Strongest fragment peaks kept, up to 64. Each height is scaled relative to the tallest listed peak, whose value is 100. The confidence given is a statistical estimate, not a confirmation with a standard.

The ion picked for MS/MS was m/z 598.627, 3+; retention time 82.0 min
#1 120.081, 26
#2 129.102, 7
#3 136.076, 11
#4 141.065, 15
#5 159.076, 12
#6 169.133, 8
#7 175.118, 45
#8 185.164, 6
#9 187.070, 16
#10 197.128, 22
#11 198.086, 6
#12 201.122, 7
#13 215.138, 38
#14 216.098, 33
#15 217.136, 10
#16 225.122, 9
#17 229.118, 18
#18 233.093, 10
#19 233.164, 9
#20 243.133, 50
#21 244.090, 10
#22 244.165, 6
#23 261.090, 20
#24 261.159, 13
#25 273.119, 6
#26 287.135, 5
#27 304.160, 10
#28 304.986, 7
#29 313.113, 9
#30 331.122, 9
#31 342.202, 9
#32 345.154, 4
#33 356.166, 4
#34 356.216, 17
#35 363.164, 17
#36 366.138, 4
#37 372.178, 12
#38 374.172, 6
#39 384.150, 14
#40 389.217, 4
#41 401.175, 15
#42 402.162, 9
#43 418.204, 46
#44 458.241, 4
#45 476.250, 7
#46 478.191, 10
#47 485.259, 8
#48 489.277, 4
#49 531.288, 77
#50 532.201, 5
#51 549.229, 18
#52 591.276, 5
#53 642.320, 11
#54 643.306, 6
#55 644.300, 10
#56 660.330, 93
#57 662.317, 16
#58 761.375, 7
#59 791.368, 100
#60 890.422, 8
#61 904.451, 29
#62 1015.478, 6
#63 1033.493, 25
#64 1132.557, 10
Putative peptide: ADSQFLVEIMEINER
Reliability: 0.99
Modifications: none; Theoretical neutral mass: 1792.8665 Da; Matched intensity: 85%; Species: Mus musculus; Neutral mass: 1792.859 Da
Peaks accounted for:
120.081  immonium F
159.076  a2
175.118  y1
187.070  b2
198.086  internal SQ-H2O
201.122  internal VE-CO
215.138  internal EI-CO
216.098  internal SQ
225.122  internal EI-H2O
229.118  internal VE
233.093  internal ME-CO
233.164  internal FL-CO
243.133  internal EI
244.090  internal NE
261.090  internal ME
261.159  internal FL
287.135  y2-NH3
304.160  y2
313.113  internal DSQ-H2O
331.122  internal DSQ
342.202  internal LVE
345.154  internal SQF-H2O
363.164  internal SQF
374.172  internal EIM
384.150  b4-H2O
389.217  internal QFL
401.175  y3-NH3
402.162  b4
418.204  y3
476.250  internal SQFL
478.191  internal DSQF
531.288  y4
532.201  b5-NH3
549.229  b5
642.320  y5-H2O
643.306  y5-NH3
644.300  b6-H2O
660.330  y5
662.317  b6
761.375  b7
791.368  y6
890.422  b8
904.451  y7
1015.478  y8-H2O
1033.493  y8
1132.557  y9

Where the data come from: Species sampled: Mus musculus. The enzyme used for digestion was trypsin. Setup: Q Exactive HF, HCD.